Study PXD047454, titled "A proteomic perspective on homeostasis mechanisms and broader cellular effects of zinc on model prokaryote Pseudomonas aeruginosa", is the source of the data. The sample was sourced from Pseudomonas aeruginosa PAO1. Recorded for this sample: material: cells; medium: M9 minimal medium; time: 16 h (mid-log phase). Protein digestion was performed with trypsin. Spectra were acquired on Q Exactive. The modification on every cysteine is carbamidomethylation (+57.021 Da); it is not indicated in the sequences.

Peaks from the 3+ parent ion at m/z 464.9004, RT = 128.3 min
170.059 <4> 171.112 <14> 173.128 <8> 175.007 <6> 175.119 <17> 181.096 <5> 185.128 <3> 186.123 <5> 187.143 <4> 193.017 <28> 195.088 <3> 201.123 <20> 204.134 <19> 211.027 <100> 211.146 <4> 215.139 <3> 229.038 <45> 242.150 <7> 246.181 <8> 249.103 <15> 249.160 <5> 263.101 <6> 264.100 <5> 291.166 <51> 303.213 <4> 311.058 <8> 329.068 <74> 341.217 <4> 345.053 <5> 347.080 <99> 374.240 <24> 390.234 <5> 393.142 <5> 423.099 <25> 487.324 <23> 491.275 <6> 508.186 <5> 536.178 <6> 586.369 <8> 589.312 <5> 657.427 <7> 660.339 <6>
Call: CDM[+15.9949]IAEGIIGAVK (prob. 90%)
Modified residues: oxidation on M3
Molecular formula: C58H101N15O20S2
Precursor error: +0.4 ppm
Measured neutral mass: 1391.679 Da
Assigned peaks: 246.181: y2 | 374.240: y4 | 487.324: y5 | 657.427: y7 | 423.099: b3 | 536.178: b4 | 508.186: a4